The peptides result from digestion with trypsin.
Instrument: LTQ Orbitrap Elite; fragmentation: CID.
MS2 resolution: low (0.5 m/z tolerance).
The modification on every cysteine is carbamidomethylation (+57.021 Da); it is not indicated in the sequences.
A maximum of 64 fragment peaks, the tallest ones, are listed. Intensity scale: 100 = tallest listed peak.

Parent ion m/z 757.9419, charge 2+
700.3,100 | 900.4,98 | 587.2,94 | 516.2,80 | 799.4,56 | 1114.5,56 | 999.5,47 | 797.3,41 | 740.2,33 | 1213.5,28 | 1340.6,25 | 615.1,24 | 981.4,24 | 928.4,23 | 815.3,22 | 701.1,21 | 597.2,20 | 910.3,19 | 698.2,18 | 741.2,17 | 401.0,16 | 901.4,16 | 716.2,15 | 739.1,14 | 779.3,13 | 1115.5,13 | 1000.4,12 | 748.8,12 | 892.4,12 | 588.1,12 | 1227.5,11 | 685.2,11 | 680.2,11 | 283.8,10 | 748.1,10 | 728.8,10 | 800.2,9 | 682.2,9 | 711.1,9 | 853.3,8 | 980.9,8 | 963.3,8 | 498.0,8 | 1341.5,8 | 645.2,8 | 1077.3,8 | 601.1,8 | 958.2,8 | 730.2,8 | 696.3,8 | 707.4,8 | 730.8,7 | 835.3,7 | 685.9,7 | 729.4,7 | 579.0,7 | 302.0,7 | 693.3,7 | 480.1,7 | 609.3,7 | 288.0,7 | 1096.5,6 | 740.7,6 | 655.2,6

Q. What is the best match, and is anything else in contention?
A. TSIVDVTVLADLLR
Match probability: 0.99
Also possible: nothing close

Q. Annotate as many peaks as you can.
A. {"y2": 288.0, "b3": 302.0, "b4 or y3": 401.0, "y4 or b5": 516.2, "y5": 587.2, "y5 isotope": 588.1, "b6-H2O": 597.2, "b6": 615.1, "y6-H2O": 682.2, "b7-H2O": 698.2, "y6": 700.3, "y6 isotope": 701.1, "y13++": 707.4, "b7": 716.2, "precursor-H2O++": 748.8, "b8-H2O": 797.3, "y7": 799.4, "y7 isotope": 800.2, "b8": 815.3, "y8": 900.4, "y8 isotope": 901.4, "b9-H2O": 910.3, "b9": 928.4, "b10-H2O": 981.4, "y9": 999.5, "y9 isotope": 1000.4, "y10": 1114.5, "y10 isotope": 1115.5, "y11": 1213.5, "b12": 1227.5, "b13": 1340.6, "b13 isotope": 1341.5}

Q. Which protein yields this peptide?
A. Inositol monophosphatase (BMW22_07920, A0A1L3Z7F0, Rhizobium leguminosarum), residues 2 to 15; the same sequence is also encoded elsewhere (other genes: 2).

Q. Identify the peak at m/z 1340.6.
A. The ion at m/z 1340.6 is b13, corresponding to the first 13 residues (TSIVDVTVLADLL), charge 1+.

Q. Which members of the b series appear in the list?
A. b3, b6, b7, b8, b9, b12 and b13.